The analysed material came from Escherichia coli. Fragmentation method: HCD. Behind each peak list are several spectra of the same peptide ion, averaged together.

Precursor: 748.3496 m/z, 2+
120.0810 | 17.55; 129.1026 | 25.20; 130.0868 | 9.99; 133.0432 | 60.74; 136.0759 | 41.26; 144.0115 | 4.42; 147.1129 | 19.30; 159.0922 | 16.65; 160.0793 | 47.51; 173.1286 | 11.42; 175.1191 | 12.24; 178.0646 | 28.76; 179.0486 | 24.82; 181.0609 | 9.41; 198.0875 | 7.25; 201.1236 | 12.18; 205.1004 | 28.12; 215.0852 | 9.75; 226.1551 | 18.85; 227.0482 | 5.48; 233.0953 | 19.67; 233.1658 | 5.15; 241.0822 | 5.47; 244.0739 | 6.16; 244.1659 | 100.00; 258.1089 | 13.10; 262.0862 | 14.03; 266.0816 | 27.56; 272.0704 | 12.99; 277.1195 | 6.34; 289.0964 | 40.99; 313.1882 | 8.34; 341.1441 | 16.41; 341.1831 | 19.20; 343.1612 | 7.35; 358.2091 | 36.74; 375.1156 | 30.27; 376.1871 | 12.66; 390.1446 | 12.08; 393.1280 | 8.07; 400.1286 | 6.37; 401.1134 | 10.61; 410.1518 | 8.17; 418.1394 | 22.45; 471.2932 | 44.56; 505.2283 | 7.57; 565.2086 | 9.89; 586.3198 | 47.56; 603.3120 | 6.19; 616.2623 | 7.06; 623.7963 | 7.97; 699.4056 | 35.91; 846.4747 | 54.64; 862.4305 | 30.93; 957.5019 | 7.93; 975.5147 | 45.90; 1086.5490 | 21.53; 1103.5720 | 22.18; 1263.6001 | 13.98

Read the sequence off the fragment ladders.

A precursor at m/z 748.3496 with charge 2+ means a neutral mass of 1494.685 Da.

Starting from water plus a proton (19.018), the y series reads from the C-terminus:
y1 147.1129: +128.0951 = K
y2 244.1659: +97.0530 = P
y3 358.2091: +114.0432 = N
y4 471.2932: +113.0841 = L/I
y5 586.3198: +115.0266 = D
y6 699.4056: +113.0858 = L/I
y7 846.4747: +147.0691 = F
y8 975.5147: +129.0400 = E
y9 1103.5720: +128.0573 = Q
y ion 1263.6001: +160.0281 = possibly C + G
Delta mass, final y ion to intact peptide (MH+): 232.09 = possibly M + T

b ladder from the N-terminus, baseline proton = 1.007:
b2 233.0953: +232.0880 = possibly M + T
b ion 393.1280: +160.0327 = possibly C + G

What the steps support is (232.0880 Da)(160.0327 Da)QEFLDLNPK; they leave the rest open. Each L may be isoleucine.

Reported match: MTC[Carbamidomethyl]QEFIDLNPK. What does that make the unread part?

- MT: calculated 232.088, observed 232.0880
- C[Carbamidomethyl]: calculated 160.031, observed 160.0327
Whole peptide: calculated 1494.685 Da, measured 1494.685.

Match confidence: confident
Ion assignments: 120.08 (imm F), 129.10 (y1-H2O), 130.09 (y1-NH3), 133.04 (imm C(cam)), 147.11 (y1), 205.10 (a2), 215.09 (b2-H2O), 226.16 (y2-H2O), 233.10 (b2), 244.07 (int. TC[Carbamidomethyl]-H2O), 244.17 (y2), 258.11 (int. QE), 262.09 (int. TC[Carbamidomethyl]), 277.12 (int. EF), 289.10 (int. C[Carbamidomethyl]Q), 341.18 (y3-NH3), 343.16 (int. DLN), 358.21 (y3), 375.12 (b3-H2O), 376.19 (int. FID), 390.14 (int. TC[Carbamidomethyl]Q), 393.13 (b3), 400.13 (int. C[Carbamidomethyl]QE-H2O), 418.14 (int. C[Carbamidomethyl]QE), 471.29 (y4), 505.23 (int. EFID), 565.21 (int. C[Carbamidomethyl]QEF), 586.32 (y5), 623.80 (y10-NH3²⁺), 699.41 (y6), 846.47 (y7), 957.50 (y8-H2O), 975.51 (y8), 1086.55 (y9-NH3), 1103.57 (y9), 1263.60 (y10)